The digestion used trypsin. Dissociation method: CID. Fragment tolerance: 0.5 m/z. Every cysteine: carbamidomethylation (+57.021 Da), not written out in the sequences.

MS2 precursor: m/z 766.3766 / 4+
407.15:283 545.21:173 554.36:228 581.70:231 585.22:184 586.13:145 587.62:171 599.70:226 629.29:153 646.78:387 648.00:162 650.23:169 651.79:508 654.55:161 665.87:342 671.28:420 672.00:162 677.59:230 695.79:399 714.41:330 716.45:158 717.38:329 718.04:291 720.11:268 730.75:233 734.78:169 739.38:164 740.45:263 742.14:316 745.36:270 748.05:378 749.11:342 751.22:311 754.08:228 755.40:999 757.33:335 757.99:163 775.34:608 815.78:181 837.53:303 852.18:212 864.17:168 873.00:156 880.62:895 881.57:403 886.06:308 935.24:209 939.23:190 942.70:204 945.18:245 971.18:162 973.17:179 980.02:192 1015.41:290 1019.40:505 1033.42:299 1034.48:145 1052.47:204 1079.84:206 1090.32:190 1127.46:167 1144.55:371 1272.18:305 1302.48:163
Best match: QTPEEPPKEAPPEDQSPTAEEPTGIFLK
Chance of being right: 90%
Modifications: none | Elemental formula: C135H208N32O49 | Bonds covered: 11 of 27 | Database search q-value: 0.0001 | Measured neutral mass: 3061.477 Da
Annotated peaks: 407.15: y(3); 554.36: b(10)++; 585.22: b(5); 651.79: y(12)++ or b(12)++; 775.34: y(7); 837.53: b(15)++; 945.18: y(26)+++; 980.02: b(18)++; 1015.41: b(19)++ or y(9)-H2O; 1033.42: y(9); 1034.48: y(9) isotope; 1079.84: b(20)++; 1090.32: b(10)-NH3; 1144.55: b(21)++; 1272.18: b(24)++; 1302.48: y(12)